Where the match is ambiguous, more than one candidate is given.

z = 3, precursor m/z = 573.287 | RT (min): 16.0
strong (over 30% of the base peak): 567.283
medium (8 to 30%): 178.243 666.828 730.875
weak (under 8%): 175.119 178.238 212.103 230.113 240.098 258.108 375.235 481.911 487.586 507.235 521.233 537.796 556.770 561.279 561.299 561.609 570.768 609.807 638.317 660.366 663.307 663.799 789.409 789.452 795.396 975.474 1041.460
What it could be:
- QEKGGSRGEEVGELSR, very high, 99%
Elemental formula: C68H116N24O28
Explained intensity: 84%
Backbone bonds with an ion: 11 of 15
Taxon: Homo sapiens
Residues the ladder does not order: S6-R7, G8-E9, G12-E13, L14-S15
Fragment assignments: y1 (175.119), a2 (230.113), b2-H2O (240.098), b2 (258.108), y3 (375.235), y14+++ (487.586), b10-NH3++ (521.233), y5 (561.299), parent-H2O+++ (567.283), b11-NH3++ (570.768), y11++ (609.807), y12++ (638.317), y6 (660.366), b13-H2O++ (663.307), b13-NH3++ (663.799), y13++ (666.828), y14++ (730.875), y7 (789.409), y15++ (795.396), y9 (975.474), b10-NH3 (1041.460)

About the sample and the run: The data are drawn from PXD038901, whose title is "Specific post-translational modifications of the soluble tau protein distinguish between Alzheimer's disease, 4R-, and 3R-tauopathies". Taxon: Homo sapiens. Recorded for this sample: material: post mortem brain cortex. Peptides were produced with trypsin as the protease. The instrument in this experiment was Orbitrap Fusion Lumos; ions were fragmented by HCD.